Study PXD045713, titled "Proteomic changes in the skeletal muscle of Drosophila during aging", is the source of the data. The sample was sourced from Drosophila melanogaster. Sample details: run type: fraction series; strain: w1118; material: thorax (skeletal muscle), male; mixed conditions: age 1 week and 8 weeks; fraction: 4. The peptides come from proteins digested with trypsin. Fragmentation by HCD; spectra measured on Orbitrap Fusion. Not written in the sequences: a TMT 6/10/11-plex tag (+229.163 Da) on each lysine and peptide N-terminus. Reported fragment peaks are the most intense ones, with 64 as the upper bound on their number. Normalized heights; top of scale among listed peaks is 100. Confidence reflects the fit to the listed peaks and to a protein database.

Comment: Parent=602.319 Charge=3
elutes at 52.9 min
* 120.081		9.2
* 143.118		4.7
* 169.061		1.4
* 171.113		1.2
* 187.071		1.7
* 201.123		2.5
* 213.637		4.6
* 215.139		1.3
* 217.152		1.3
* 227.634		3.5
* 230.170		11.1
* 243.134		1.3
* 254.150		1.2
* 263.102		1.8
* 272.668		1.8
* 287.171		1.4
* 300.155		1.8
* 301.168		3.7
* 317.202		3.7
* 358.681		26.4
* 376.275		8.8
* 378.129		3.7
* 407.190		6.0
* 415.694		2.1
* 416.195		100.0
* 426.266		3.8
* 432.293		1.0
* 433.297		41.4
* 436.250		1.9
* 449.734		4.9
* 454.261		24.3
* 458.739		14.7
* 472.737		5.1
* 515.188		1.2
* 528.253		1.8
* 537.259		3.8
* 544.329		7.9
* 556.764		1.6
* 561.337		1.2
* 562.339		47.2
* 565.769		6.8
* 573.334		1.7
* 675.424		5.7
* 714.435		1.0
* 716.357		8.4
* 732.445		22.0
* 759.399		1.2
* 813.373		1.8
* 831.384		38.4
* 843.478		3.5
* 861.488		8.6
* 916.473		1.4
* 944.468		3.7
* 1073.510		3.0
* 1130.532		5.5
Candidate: SHFDDIEGIEGK
Estimated probability: 99%
Theoretical neutral mass: 1803.9409 Da; Bond coverage: 11 of 11; Protein match: Muscle-specific protein 300 kDa (Msp300, M9MRD1); Location: 3947-3958; Precursor neutral mass: 1803.935 Da; Order taken from the database: none
Matched peaks:
* 120.081		9.2 "imm(F)"
* 143.118		4.7 "internal GI-CO"
* 169.061		1.4 "internal EG-H2O"
* 171.113		1.2 "internal GI"
* 187.071		1.7 "internal EG"
* 201.123		2.5 "?"
* 213.637		4.6 "?"
* 215.139		1.3 "internal IE-CO"
* 217.152		1.3 "y2++"
* 227.634		3.5 "b2++"
* 230.170		11.1 "cleaved tag"
* 243.134		1.3 "internal IE"
* 254.150		1.2 "?"
* 263.102		1.8 "internal FD"
* 272.668		1.8 "y3-H2O++"
* 287.171		1.4 "?"
* 300.155		1.8 "internal IEG"
* 301.168		3.7 "b3++"
* 317.202		3.7 "b1+"
* 358.681		26.4 "b4++"
* 376.275		8.8 "y1+"
* 378.129		3.7 "internal FDD"
* 407.190		6.0 "b5-H2O++"
* 415.694		2.1 "?"
* 416.195		100.0 "b5++"
* 426.266		3.8 "a2+"
* 432.293		1.0 "?"
* 433.297		41.4 "y2+"
* 436.250		1.9 "b2-H2O+"
* 449.734		4.9 "?"
* 454.261		24.3 "b2+"
* 458.739		14.7 "?"
* 472.737		5.1 "b6++"
* 515.188		1.2 "internal HFDD"
* 528.253		1.8 "b7-H2O++"
* 537.259		3.8 "b7++"
* 544.329		7.9 "y3-H2O+"
* 556.764		1.6 "b8-H2O++"
* 561.337		1.2 "?"
* 562.339		47.2 "y3+"
* 565.769		6.8 "b8++"
* 573.334		1.7 "a3+"
* 675.424		5.7 "y4+"
* 714.435		1.0 "y5-H2O+"
* 716.357		8.4 "b4+"
* 732.445		22.0 "y5+"
* 759.399		1.2 "?"
* 813.373		1.8 "b5-H2O+"
* 831.384		38.4 "b5+"
* 843.478		3.5 "y6-H2O+"
* 861.488		8.6 "y6+"
* 916.473		1.4 "a6+"
* 944.468		3.7 "b6+"
* 1073.510		3.0 "b7+"
* 1130.532		5.5 "b8+"